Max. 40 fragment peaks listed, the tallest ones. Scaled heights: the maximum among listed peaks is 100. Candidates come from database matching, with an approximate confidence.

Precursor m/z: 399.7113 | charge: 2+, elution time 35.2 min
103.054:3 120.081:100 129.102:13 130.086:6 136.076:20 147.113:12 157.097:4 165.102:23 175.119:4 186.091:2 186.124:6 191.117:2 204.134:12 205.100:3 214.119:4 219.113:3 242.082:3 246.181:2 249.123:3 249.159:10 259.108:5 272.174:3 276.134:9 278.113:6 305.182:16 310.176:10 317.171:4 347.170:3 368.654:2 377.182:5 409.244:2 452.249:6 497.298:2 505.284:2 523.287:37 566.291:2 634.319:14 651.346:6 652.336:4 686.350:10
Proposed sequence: FQAFTGK [99%]
Intensity explained: 68%
Cleavages seen: 6 of 6
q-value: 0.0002
Protein: Uncharacterized protein (AXG93_1193s1030, A0A176WKX2)
Organism: Marchantia polymorpha
Measured neutral mass: 797.408 Da
Ions assigned: 120.08 [imm. F] | 523.29 [y(5)] | 305.18 [y(3)] | 634.32 [y(6)-NH3] | 129.10 [y(1)-H2O] | 204.13 [y(2)] | 147.11 [y(1)] | 276.13 [b(2)] | 130.09 [y(1)-NH3] | 651.35 [y(6)] | 452.25 [y(4)] | 186.12 [y(2)-H2O] | 259.11 [b(2)-NH3] | 377.18 [internal AFTG] | 317.17 [y(6)-H2O 2+] | 249.12 [internal FT] | 219.11 [internal AF] | 347.17 [b(3)] | 191.12 [internal AF-CO]

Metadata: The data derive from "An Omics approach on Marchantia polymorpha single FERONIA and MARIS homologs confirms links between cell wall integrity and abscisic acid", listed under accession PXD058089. Sampled organism(s): Marchantia polymorpha. Sample details: run type: fraction series; material: thallus with rhizoids; pooled conditions: Tak-1, Tak-2, Mpfer-1, Mpmri-1; extract: strong cation exchange fractionation; fraction: SCX fraction 7. For digestion, trypsin was used. Fragmentation by HCD; spectra measured on Q Exactive Plus.